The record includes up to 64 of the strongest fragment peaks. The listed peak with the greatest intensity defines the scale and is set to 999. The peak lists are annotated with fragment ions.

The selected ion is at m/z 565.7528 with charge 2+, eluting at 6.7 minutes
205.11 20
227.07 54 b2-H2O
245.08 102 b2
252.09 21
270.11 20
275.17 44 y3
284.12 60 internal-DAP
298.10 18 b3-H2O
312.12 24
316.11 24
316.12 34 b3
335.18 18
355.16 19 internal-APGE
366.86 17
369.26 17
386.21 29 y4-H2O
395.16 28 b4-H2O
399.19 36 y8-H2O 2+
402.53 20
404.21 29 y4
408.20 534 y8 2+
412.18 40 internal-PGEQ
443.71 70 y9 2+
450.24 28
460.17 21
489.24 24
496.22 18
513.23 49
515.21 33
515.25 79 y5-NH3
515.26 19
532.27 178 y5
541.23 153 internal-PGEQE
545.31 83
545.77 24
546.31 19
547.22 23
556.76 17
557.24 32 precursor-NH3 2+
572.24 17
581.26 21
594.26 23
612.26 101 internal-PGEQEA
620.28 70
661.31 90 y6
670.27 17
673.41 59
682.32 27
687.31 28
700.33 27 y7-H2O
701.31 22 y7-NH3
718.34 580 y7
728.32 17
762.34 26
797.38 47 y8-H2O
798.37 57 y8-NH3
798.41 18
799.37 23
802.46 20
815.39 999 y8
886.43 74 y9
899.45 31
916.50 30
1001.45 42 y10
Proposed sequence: EDAPGEQEAGK
Confidence: 50%
Alternative assignments: EDAPGEQDAAK (45%)

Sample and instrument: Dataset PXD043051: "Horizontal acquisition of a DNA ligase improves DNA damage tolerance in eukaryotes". Taxon: Adineta vaga. Sample conditions: material: whole animal soluble protein extract. Enzyme: trypsin. Acquisition was done on timsTOF Pro.